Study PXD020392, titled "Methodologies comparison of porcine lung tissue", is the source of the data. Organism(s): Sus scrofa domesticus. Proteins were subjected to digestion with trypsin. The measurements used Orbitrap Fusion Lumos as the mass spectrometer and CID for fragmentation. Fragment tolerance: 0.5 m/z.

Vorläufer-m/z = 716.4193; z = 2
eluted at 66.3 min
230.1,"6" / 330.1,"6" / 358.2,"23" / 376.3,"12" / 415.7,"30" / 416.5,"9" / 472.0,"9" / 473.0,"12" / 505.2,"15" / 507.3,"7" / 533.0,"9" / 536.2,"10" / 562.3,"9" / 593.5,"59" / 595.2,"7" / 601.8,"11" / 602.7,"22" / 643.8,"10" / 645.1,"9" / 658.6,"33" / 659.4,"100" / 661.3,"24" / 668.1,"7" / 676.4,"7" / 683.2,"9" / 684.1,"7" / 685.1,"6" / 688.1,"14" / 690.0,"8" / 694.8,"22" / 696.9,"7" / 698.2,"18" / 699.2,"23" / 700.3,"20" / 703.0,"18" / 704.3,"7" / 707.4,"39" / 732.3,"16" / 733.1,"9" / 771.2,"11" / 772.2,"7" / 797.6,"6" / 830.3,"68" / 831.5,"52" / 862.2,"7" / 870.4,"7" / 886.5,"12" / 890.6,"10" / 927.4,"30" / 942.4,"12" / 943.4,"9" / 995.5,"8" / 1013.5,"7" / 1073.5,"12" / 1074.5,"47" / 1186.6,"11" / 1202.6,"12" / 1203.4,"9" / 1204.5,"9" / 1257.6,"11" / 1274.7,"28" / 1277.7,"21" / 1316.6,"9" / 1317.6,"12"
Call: (+229.16)-QFGVAPLMIAR
Conf.: 99%
Lower-ranked matches: none
Molecular formula: C63[13C]4H111N16[15N]O15S; Calculated monoisotopic mass: 1430.8271 Da; Matched intensity: 29%
Annotated peaks: {"700.3": "y6+", "771.2": "y7+", "870.4": "y8+", "927.4": "y9+", "1074.5": "y10+", "358.2": "b1+", "505.2": "b2+", "562.3": "b3+", "661.3": "b4+", "732.3": "b5+", "942.4": "b7+", "1073.5": "b8+", "1186.6": "b9+", "1257.6": "b10+", "683.2": "y6-NH3+", "330.1": "a1+", "707.4": "parent-H2O++", "772.2": "y7+ 13C", "943.4": "b7+ 13C"}